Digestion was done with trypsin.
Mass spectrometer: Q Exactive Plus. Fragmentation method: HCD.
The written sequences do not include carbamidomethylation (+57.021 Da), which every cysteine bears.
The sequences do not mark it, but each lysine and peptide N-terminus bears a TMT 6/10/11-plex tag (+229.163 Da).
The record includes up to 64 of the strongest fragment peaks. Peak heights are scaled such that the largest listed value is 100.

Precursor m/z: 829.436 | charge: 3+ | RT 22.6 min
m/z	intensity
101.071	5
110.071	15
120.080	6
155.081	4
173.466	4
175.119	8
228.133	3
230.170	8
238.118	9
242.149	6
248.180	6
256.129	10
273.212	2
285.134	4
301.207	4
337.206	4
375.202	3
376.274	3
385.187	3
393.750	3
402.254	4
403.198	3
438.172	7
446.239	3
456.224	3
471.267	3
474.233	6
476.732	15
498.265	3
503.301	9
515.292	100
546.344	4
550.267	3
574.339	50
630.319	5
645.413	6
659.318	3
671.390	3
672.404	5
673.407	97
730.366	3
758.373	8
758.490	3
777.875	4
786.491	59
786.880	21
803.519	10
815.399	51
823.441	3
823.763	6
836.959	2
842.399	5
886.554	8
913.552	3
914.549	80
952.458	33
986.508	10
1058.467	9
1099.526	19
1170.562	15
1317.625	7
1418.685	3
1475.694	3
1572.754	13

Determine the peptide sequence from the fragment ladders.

The precursor at m/z 829.436 with charge 3+ has a neutral mass of 2485.286 Da.

y series, reading in from the C-terminus, initial value water plus a proton (19.018):
y1 175.119: +156.101 = R
y 515.292: +340.173 = a gap of unknown composition
y 630.319: +115.027 = D
y 758.373: +128.054 = Q
y 815.399: +57.026 = G
y 952.458: +137.059 = H
y 1099.526: +147.068 = F
y 1170.562: +71.036 = A
y 1317.625: +147.063 = F
y 1418.685: +101.060 = T
y 1475.694: +57.009 = G
y 1572.754: +97.060 = P
What remains between the final y ion and the whole peptide (MH+)? 913.54 = a gap of unknown composition

From a start of one proton (1.007), the b ions read from the N-terminal end:
b1 301.207: +300.200 = A with the terminal +229.16
b2 402.254: +101.047 = T
b3 503.301: +101.047 = T
b4 574.339: +71.038 = A
b5 673.407: +99.068 = V
b6 786.491: +113.084 = L/I
b7 914.549: +128.058 = Q

These steps get as far as ATTAVLQPGTFAFHGQD(340.173 Da)R, leaving the gaps open. Read L as L or I.

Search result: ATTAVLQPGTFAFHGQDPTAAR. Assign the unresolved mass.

The gap of 340.173 is PTAA, calculated 340.175.
Peptide mass: 2485.292 Da (calculated).

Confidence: very strong
Fragment assignments: 101.071 is immonium Q; 110.071 is immonium H; 120.080 is immonium F; 155.081 is internal-PG; 175.119 is y1; 230.170 is cleaved tag; 238.118 is internal-PGT-H2O; 242.149 is internal-LQ; 256.129 is internal-PGT; 273.212 is a1; 285.134 is internal-FH; 301.207 is b1; 402.254 is b2; 403.198 is internal-PGTF; 438.172 is internal-HGQD; 474.233 is internal-PGTFA; 476.732 is y9^2; 498.265 is y5-NH3; 503.301 is b3; 515.292 is y5; 546.344 is a4; 550.267 is y10^2; 574.339 is b4; 630.319 is y6; 645.413 is a5; 659.318 is y12^2; 673.407 is b5; 758.373 is y7; 777.875 is y15-H2O^2; 786.491 is b6; 786.880 is y15^2; 815.399 is y8; 823.763 is precursor-NH3^3; 842.399 is y16-NH3^2; 886.554 is a7; 914.549 is b7; 952.458 is y9; 986.508 is b17^2; 1099.526 is y10; 1170.562 is y11; 1317.625 is y12; 1418.685 is y13; 1475.694 is y14; 1572.754 is y15